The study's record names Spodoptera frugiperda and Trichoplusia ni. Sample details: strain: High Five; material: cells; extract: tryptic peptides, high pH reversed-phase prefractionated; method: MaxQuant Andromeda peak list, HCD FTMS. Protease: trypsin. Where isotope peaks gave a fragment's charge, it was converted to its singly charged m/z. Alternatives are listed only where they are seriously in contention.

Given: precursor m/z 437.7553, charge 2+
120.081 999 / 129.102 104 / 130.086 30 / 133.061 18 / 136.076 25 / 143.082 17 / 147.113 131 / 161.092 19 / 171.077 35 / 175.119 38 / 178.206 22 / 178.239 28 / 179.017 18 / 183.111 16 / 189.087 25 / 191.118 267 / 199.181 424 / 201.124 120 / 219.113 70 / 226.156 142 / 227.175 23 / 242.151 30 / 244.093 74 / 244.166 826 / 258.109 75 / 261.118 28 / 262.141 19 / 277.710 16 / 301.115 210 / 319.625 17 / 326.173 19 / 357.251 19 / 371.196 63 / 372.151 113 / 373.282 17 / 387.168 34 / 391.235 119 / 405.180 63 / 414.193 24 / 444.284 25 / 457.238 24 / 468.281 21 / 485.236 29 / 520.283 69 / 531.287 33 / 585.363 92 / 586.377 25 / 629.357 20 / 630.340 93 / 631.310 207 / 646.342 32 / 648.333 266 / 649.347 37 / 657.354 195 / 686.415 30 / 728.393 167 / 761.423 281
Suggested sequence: IIQEFPK [0.99]
Mods: none
Formula: C42H67N9O11
Precursor mass error: +0.0 ppm
Bond coverage: 6 of 6
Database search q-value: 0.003
Observed mass: 873.496 Da
Residues whose order the peaks leave open: none
Labelled peaks:
120.081 999 = imm. F / 129.102 104 = y1-H2O / 130.086 30 = y1-NH3 / 133.061 18 = unassigned / 136.076 25 = unassigned / 143.082 17 = unassigned / 147.113 131 = y1 / 161.092 19 = unassigned / 171.077 35 = unassigned / 175.119 38 = unassigned / 178.206 22 = unassigned / 178.239 28 = unassigned / 179.017 18 = unassigned / 183.111 16 = unassigned / 189.087 25 = unassigned / 191.118 267 = unassigned / 199.181 424 = a2 / 201.124 120 = unassigned / 219.113 70 = unassigned / 226.156 142 = y2-H2O / 227.175 23 = b2 / 242.151 30 = internal IQ / 244.093 74 = unassigned / 244.166 826 = y2 / 258.109 75 = internal QE / 261.118 28 = unassigned / 262.141 19 = unassigned / 277.710 16 = unassigned / 301.115 210 = unassigned / 319.625 17 = unassigned / 326.173 19 = unassigned / 357.251 19 = unassigned / 371.196 63 = internal IQE / 372.151 113 = unassigned / 373.282 17 = unassigned / 387.168 34 = internal QEF-H2O / 391.235 119 = y3 / 405.180 63 = internal QEF / 414.193 24 = unassigned / 444.284 25 = unassigned / 457.238 24 = unassigned / 468.281 21 = unassigned / 485.236 29 = unassigned / 520.283 69 = y4 / 531.287 33 = unassigned / 585.363 92 = unassigned / 586.377 25 = unassigned / 629.357 20 = unassigned / 630.340 93 = unassigned / 631.310 207 = y5-NH3 / 646.342 32 = unassigned / 648.333 266 = y5 / 649.347 37 = unassigned / 657.354 195 = unassigned / 686.415 30 = unassigned / 728.393 167 = b6 / 761.423 281 = y6